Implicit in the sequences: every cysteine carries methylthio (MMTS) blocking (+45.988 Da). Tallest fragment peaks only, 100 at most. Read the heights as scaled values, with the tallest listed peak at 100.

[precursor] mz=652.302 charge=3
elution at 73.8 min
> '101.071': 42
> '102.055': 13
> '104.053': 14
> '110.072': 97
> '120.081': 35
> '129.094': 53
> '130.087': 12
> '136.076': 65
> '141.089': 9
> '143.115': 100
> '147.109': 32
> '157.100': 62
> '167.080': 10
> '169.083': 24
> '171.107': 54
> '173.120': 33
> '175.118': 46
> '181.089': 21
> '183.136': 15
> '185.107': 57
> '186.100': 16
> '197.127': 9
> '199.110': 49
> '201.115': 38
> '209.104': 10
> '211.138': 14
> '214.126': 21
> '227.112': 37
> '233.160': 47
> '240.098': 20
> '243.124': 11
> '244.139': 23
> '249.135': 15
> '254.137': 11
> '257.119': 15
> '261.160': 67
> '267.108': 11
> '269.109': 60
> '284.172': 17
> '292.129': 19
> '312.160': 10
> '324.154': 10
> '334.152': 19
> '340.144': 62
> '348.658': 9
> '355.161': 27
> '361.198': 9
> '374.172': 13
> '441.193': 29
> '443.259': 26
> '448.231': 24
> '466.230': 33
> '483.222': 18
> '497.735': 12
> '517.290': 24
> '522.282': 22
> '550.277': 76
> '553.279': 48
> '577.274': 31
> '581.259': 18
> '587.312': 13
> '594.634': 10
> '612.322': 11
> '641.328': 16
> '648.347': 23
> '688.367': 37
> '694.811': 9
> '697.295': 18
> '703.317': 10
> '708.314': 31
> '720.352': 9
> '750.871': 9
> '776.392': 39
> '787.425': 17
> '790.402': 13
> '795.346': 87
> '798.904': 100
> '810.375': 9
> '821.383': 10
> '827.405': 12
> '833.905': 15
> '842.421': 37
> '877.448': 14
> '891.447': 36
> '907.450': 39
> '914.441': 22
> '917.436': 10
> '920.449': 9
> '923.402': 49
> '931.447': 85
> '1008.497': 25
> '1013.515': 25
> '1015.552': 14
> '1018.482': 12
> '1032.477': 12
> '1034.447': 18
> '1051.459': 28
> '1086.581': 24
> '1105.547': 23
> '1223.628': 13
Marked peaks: 110.072 is imm. H | 795.346 is y6 | 550.277 is b5 | 340.144 is b3 | 269.109 is b2 | 923.402 is y7 | 175.118 is y1 | 101.071 is imm. Q | 577.274 is y4 | 708.314 is y5 | 1051.459 is y8 | 355.161 is int PEQ | 448.231 is y3 | 1034.447 is y8-NH3 | 483.222 is int PEQQ | 581.259 is y9-H2O^2 | 104.053 is imm. M | 102.055 is imm. E | 1032.477 is b9 | 703.317 is y11^2 | 694.811 is y11-NH3^2 | 361.198 is y2
Best hit: MHAPLPEQQQSMESWR
P(correct): 0.99
Chemical formula: C83H127N25O26S2; Protein's organism: Gallus gallus; Precursor neutral mass: 1953.884 Da; Residues whose order the peaks leave open: M1-H2, P4-L5, P6-Q8

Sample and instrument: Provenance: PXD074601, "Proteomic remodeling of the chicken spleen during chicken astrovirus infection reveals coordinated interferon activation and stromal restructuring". The sample was prepared from Gallus gallus. Sample details: strain: specific-pathogen-free White Leghorn; material: spleen; time: 4 days post-infection. The enzyme used for digestion was trypsin. Note that the instrument was Q Exactive.